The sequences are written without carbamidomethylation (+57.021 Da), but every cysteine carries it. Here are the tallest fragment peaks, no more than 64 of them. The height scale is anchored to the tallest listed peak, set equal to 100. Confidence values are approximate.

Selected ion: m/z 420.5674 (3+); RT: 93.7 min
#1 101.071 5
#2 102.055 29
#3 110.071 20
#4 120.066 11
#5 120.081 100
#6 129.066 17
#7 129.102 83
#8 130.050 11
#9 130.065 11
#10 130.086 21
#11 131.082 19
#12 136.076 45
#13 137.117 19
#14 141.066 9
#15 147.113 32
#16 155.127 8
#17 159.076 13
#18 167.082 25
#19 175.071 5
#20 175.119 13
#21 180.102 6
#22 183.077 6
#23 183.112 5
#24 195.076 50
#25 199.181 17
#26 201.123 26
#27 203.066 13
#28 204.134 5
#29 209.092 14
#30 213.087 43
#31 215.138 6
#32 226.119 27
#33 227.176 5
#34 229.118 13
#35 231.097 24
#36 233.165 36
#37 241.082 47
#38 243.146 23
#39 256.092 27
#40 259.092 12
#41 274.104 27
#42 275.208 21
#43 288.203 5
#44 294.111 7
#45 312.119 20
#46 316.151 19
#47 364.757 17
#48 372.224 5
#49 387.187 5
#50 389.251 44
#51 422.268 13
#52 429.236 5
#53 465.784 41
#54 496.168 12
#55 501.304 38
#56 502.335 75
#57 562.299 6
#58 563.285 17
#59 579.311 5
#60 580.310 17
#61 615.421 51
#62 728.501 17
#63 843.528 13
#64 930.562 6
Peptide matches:
- EEASDLLLNKK, 0.70
- EEASN(+0.98)ILLNKK, 0.20
Another sequence also explains some of the peaks.
Neutral mass: 1258.680 Da
Marked peaks, assuming the first:
ion	m/z
y1	147.113
y2	275.208
y3	389.251
y4	502.335
y5	615.421
y6	728.501
y6²⁺	364.757
y7	843.528
y7²⁺	422.268
y8	930.562
y8²⁺	465.784
y9²⁺	501.304
b2	259.092
y1-H2O	129.102
y1-NH3	130.086
y3-NH3	372.224
b2-H2O	241.082
b3-H2O	312.119
a1	102.055
a2	231.097
int(ASD-H2O)	256.092
int(ASD)	274.104
int(SDL)	316.151
int(ASDL)	387.187
int(SDLL)	429.236

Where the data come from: Species sampled: Homo sapiens. Recorded for this sample: material: formalin-fixed paraffin-embedded tumor tissue; clinical group: diffuse large B-cell lymphoma; mixed: patient tumor and super-SILAC cell line standard; extract: tryptic peptides, strong anion exchange fractionation. Proteins were cut into peptides with trypsin. MS2 fragmentation method: HCD.